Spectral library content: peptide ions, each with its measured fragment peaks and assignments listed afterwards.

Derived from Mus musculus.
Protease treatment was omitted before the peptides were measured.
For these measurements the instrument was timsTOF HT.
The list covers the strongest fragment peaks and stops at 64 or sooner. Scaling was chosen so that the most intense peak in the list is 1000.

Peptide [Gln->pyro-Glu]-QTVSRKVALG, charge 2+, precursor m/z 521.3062
330.135 = 62
361.215 = 57
363.607 = 48
364.252 = 49
365.732 = 216 [y7++]
376.728 = 86
377.715 = 45
377.730 = 295
377.739 = 86
382.726 = 269 [b7-H2O++]
383.216 = 62 [b7-NH3++]
391.730 = 164 [b7++]
396.233 = 45
396.717 = 58
399.238 = 89
407.247 = 62
413.248 = 247
413.258 = 49
415.769 = 52
427.245 = 262 [b8++]
427.261 = 59
427.267 = 45
427.350 = 53
434.272 = 245
448.271 = 48
448.284 = 55
455.306 = 46 [internal RKVA]
460.785 = 54
461.269 = 77
461.280 = 103
462.261 = 52
469.263 = 55
469.794 = 1000
470.307 = 80
474.237 = 45
483.788 = 125 [b9++]
484.291 = 125 [b9++ isotope]
488.327 = 60
489.299 = 63
491.789 = 47
499.299 = 55
508.026 = 48
511.265 = 50
512.366 = 46
516.191 = 55
542.341 = 97
555.301 = 63
572.315 = 103
575.115 = 51
630.335 = 51
634.892 = 45
655.425 = 154
683.382 = 453 [b6]
730.457 = 107 [y7]
744.185 = 58
754.419 = 85
754.455 = 171 [a7]
782.453 = 374 [b7]
795.948 = 70
796.470 = 103
825.495 = 67 [a8]
826.498 = 70 [a8 isotope]
853.487 = 540 [b8]
917.440 = 60
Conf.: confident, 98%

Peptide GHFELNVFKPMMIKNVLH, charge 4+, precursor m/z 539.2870
277.117 = 214
305.684 = 170 [y5++]
316.694 = 224
327.199 = 151
342.159 = 166 [b3]
343.159 = 196
360.140 = 286 [internal PMM]
365.555 = 202
366.220 = 147
368.228 = 246 [y3]
376.579 = 139
376.686 = 210
388.241 = 166
405.251 = 515
407.250 = 175
408.724 = 158
411.254 = 158
414.599 = 151
418.231 = 154
420.754 = 131
429.610 = 172
440.278 = 136
441.212 = 131
445.215 = 139
448.609 = 198
455.297 = 186 [internal IKNV]
464.731 = 207
467.113 = 134
471.201 = 851 [b4]
473.221 = 260
482.271 = 227 [y4]
486.272 = 150 [y12+++]
488.237 = 152 [internal KPMM]
493.265 = 208 [y8++]
495.647 = 132
505.652 = 158
528.334 = 258
533.669 = 371
534.745 = 134
541.788 = 228
541.797 = 451 [y9++]
542.304 = 748
546.788 = 154
557.290 = 161
579.815 = 135
584.287 = 560 [b5]
585.305 = 164 [b10++]
592.283 = 134
603.308 = 192
605.840 = 290 [y10++]
610.368 = 1000 [y5]
627.332 = 143
631.659 = 154
650.353 = 159
667.040 = 170 [b17+++]
698.333 = 631 [b6]
716.373 = 148
723.456 = 167 [y6]
734.366 = 223
751.684 = 132
769.401 = 179 [a7]
797.406 = 358 [b7]
834.475 = 139
1082.581 = 188 [y9]
Conf.: confident, 99%

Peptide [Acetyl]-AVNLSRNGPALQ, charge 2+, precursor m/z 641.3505
214.116 = 326 [internal VN]
260.159 = 244 [y2]
327.166 = 396 [b3]
339.212 = 76
349.197 = 94
391.709 = 78
392.720 = 80
397.212 = 204
417.271 = 68
427.727 = 175 [b8++]
428.250 = 281 [y4]
440.254 = 160 [b4]
459.225 = 88
467.249 = 122 [b9-H2O++]
476.359 = 82
480.242 = 92
485.276 = 71 [y5]
489.263 = 115
491.257 = 86
529.476 = 73
583.292 = 197
591.356 = 68
596.311 = 69
633.902 = 112
639.612 = 94
668.379 = 111
680.735 = 92
696.368 = 103
696.386 = 72
722.425 = 86
727.878 = 84
728.769 = 99
729.362 = 72
741.109 = 73
744.249 = 87
744.396 = 76
755.414 = 353 [y7]
764.372 = 109
792.603 = 88
793.931 = 76
797.421 = 175 [b7]
798.434 = 105
809.932 = 76
810.424 = 106
811.420 = 134
812.944 = 81
825.425 = 109 [y8-NH3]
837.424 = 112 [b8-NH3]
842.448 = 1000 [y8]
844.645 = 92
854.448 = 545 [b8]
870.261 = 96
870.659 = 94
909.498 = 90
955.532 = 114 [y9]
976.513 = 69
1006.517 = 108
1006.530 = 88
1022.538 = 458 [b10]
1069.571 = 289 [y10]
1069.604 = 83
1090.590 = 72
1107.630 = 157 [a11]
1135.614 = 375 [b11]
Conf.: confident, 99%

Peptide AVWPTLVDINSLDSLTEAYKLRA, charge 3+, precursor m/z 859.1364
294.179 = 91 [internal PTL-H2O]
312.190 = 65 [internal PTL]
355.162 = 77
357.193 = 71 [b3]
487.333 = 144 [y4]
522.786 = 65
526.288 = 141 [internal PTLVD]
576.336 = 64 [y10++]
650.401 = 75 [y5]
654.354 = 184
721.438 = 126 [y6]
724.429 = 60
729.414 = 63
736.575 = 66
740.406 = 530 [y20+++]
756.406 = 86
761.380 = 66
773.776 = 62
783.559 = 71
790.669 = 58
790.916 = 102 [y14++]
791.410 = 110
793.826 = 94
796.422 = 89
796.757 = 209
802.353 = 57
802.430 = 434 [y21+++]
802.763 = 943 [y21+++ isotope]
803.454 = 78
838.982 = 66
841.472 = 83
843.513 = 57
843.777 = 58
846.444 = 68
847.452 = 105 [y15++]
847.559 = 94
850.477 = 90 [y7]
867.469 = 65
873.057 = 61
876.545 = 75
876.616 = 65
881.033 = 57
881.327 = 65
885.986 = 58
889.737 = 59
894.707 = 62
899.464 = 66
899.609 = 58
904.976 = 238 [y16++]
931.494 = 56
940.504 = 119
944.578 = 69
951.524 = 153 [y8]
954.513 = 215 [y17++]
1001.194 = 66
1008.205 = 87
1011.044 = 217 [y18++]
1012.765 = 59
1027.514 = 60
1040.038 = 76
1061.580 = 201 [y19++]
1101.590 = 92 [y20-NH3++]
1110.097 = 1000 [y20++]
1139.591 = 56
Conf.: confident, 99%